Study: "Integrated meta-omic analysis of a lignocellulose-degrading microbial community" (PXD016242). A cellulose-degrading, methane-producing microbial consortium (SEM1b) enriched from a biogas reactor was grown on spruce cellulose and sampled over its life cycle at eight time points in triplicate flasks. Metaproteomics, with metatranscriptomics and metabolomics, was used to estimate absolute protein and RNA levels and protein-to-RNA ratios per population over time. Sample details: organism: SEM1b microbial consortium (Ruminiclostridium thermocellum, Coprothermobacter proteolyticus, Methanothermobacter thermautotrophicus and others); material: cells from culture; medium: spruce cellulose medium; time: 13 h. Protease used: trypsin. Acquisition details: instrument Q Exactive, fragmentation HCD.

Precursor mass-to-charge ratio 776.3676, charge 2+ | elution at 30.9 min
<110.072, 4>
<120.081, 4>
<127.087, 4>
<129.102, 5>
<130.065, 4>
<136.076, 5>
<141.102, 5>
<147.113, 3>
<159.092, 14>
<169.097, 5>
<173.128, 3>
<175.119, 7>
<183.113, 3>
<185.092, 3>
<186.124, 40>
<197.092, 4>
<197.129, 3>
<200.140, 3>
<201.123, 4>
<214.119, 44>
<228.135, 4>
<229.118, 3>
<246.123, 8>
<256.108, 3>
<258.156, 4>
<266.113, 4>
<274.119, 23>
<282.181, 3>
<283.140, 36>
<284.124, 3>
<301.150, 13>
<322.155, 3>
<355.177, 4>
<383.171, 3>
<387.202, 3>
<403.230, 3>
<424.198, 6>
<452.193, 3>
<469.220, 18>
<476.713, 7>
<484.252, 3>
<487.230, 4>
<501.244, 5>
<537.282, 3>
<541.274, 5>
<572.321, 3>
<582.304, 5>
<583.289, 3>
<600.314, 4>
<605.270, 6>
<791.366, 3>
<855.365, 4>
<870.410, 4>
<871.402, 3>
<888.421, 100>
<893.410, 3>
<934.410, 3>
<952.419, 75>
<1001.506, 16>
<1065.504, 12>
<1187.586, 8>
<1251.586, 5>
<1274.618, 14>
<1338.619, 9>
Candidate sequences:
1) NVSWLPSYGPEM[Oxidation]R	99%
PTMs: oxidation on M12
Elemental formula: C69H102N18O21S
Share of listed intensity explained: 84%
Taxon: Acetivibrio thermocellus
Precursor neutral mass: 1550.721 Da
Assignments: y1+ +R at 175.12; y2+ +M[Oxidation] at 322.16; y5+ +GPE at 605.27; y7+ +SY at 855.37; y8+ +P at 952.42; y8++ at 476.71; y9+ +L at 1065.50; y10+ +W at 1251.59; y11+ +S at 1338.62; b2+ +NV at 214.12; b3+ +S at 301.15; b4+ +W at 487.23; b5+ +L at 600.31; y2-CH4SO+ at 258.16; y3-CH4SO+ at 387.20; y4-CH4SO+ at 484.25; y5-CH4SO+ at 541.27; y7-CH4SO+ at 791.37; y8-CH4SO+ at 888.42; y8-H2O+ at 934.41; y9-CH4SO+ at 1001.51; y10-CH4SO+ at 1187.59; y11-CH4SO+ at 1274.62; b2-NH3+ at 197.09; b3-H2O+ at 283.14; b3-NH3+ at 284.12; b4-H2O+ at 469.22; b5-H2O+ at 582.30; b5-NH3+ at 583.29; a2+ at 186.12; a5+ at 572.32; internal PS at 185.09; internal SW-CO at 246.12; internal SW-H2O at 256.11; internal SW at 274.12; Y immonium at 136.08; W immonium at 159.09